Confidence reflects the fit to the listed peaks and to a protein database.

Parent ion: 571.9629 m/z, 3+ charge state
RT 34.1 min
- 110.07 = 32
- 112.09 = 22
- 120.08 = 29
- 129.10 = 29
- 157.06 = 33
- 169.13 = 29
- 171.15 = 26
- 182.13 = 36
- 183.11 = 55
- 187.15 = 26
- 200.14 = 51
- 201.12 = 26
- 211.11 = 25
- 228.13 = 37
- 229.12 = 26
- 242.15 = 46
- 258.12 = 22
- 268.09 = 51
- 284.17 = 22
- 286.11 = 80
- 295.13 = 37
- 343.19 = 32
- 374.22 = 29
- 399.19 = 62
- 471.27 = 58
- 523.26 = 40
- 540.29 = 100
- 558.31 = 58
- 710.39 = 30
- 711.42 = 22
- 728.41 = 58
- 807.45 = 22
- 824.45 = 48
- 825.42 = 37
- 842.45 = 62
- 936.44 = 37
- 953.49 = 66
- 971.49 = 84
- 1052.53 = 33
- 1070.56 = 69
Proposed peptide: DSTIQVVENGLSPQAR
Confidence: 0.90
Calculated monoisotopic mass: 1712.8693 Da | Error: -1.4 ppm | Cleavages seen: 7 of 15 | Protein: Uromodulin (UMOD, A0A5F9CJT7) | Residues: 572-587 | Taxon: Oryctolagus cuniculus | Order not shown by the fragments: D1-V6, G10-L11, Q14-R16
Peak annotations: 374.22 is y3, 471.27 is y4, 558.31 is y5, 728.41 is y7, 842.45 is y8, 971.49 is y9, 1070.56 is y10, 540.29 is y5-H2O, 710.39 is y7-H2O, 824.45 is y8-H2O, 825.42 is y8-NH3, 953.49 is y9-H2O, 1052.53 is y10-H2O, 286.11 is b3-H2O, 399.19 is b4-H2O, 242.15 is int(IQ)

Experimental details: Species of origin: Oryctolagus cuniculus cuniculus. Recorded for this sample: strain: paternal line R; material: spermatozoa. The enzyme used for digestion was trypsin. Measurements were performed with TripleTOF 5600 as the instrument.